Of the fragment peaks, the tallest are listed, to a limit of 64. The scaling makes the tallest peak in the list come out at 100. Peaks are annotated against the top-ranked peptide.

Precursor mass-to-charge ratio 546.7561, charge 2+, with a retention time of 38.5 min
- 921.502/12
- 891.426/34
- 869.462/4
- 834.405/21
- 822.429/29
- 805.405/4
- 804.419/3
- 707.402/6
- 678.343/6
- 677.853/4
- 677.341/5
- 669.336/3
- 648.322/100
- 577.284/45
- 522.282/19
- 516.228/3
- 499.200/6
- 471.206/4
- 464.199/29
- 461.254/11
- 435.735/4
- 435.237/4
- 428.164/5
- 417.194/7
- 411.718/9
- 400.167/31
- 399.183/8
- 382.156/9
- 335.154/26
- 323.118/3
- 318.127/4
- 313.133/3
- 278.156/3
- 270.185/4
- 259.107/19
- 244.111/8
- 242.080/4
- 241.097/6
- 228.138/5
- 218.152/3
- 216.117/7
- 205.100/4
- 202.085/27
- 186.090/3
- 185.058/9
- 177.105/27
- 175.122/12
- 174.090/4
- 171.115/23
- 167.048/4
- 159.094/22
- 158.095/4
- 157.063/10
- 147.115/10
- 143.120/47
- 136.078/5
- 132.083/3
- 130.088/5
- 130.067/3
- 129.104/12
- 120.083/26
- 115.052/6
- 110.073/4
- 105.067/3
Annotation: {"175.122": "y(1)", "335.154": "y(2)", "464.199": "y(3)", "577.284": "y(4)", "648.322": "y(5)", "834.405": "y(6)", "891.426": "y(7)", "202.085": "b(2)", "259.107": "b(3)", "516.228": "b(5)", "158.095": "y(1)-NH3", "318.127": "y(2)-NH3", "185.058": "b(2)-NH3", "241.097": "b(3)-H2O", "242.080": "b(3)-NH3", "428.164": "b(4)-NH3", "499.200": "b(5)-NH3", "174.090": "a(2)", "216.117": "int. GW-CO", "244.111": "int. GW", "159.094": "imm W"}
Suggested sequence: SNGWAIEC(cam)R
Conf.: 99%
Modified residues: carbamidomethylation on C8; Formula: C45H69N15O15S; Calculated mass: 1091.4818 Da; Precursor error: +14.5 ppm; Intensity explained: 50%; Bond coverage: 7 of 8; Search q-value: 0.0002; From protein: Biotin carboxylase (accC, A0A2X0Q9Z0); Protein positions: 331-339; Protein's organism: Brochothrix thermosphacta; Measured neutral mass: 1091.498 Da; Residues whose order the peaks leave open: S1-N2

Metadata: Protein digestion was performed with trypsin. How were the spectra acquired? On Q Exactive HF-X, using HCD.